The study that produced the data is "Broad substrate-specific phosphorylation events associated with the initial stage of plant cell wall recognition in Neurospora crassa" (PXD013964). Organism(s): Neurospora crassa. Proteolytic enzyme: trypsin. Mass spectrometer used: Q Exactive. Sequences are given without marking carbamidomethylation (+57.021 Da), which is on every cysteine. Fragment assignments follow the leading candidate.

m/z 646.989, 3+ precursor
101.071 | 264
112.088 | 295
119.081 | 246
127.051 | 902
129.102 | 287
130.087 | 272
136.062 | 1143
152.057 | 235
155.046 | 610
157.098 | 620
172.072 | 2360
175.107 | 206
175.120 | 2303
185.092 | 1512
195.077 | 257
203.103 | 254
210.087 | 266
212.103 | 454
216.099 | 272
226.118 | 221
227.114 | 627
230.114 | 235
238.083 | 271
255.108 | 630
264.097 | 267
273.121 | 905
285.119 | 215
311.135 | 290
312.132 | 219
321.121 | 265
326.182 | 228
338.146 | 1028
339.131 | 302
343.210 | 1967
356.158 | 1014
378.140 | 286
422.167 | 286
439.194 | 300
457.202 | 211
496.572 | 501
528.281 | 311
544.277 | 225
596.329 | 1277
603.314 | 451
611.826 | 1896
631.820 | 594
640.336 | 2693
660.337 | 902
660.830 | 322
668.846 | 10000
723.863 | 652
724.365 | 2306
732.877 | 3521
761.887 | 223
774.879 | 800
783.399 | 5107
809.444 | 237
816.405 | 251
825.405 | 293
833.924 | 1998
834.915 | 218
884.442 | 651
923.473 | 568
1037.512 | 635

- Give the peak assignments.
  175.120 -> y1, 343.210 -> y3, 611.826 -> y11²⁺, 640.336 -> y12²⁺, 668.846 -> y13²⁺, 732.877 -> y14²⁺, 783.399 -> y15²⁺, 833.924 -> y16²⁺, 884.442 -> y17²⁺, 172.072 -> b2, 273.121 -> b3, 326.182 -> y3-NH3, 596.329 -> y5-NH3, 809.444 -> y7-NH3, 603.314 -> y11-NH3²⁺, 631.820 -> y12-NH3²⁺, 660.337 -> y13-NH3²⁺, 724.365 -> y14-NH3²⁺, 825.405 -> y16-NH3²⁺, 155.046 -> b2-NH3, 255.108 -> b3-H2O, 356.158 -> b4-H2O, 457.202 -> b5-H2O, 175.107 -> int. TT-CO, 185.092 -> int. TT-H2O, 203.103 -> int. TT, 212.103 -> int. GGP, 216.099 -> int. NT, 226.118 -> int. GPA, 230.114 -> int. TQ, 101.071 -> immonium Q, 112.088 -> immonium R-NH3

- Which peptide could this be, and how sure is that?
  GNTTTQGGPANNNVNRPAR
ID confidence: almost certain, 99%

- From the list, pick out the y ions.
  y1, y3, y11, y12, y13, y14, y15, y16 and y17.

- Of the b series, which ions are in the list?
  b2 and b3.

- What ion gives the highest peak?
  m/z 668.846: y13²⁺, the last 13 residues (GGPANNNVNRPAR), charge 2+.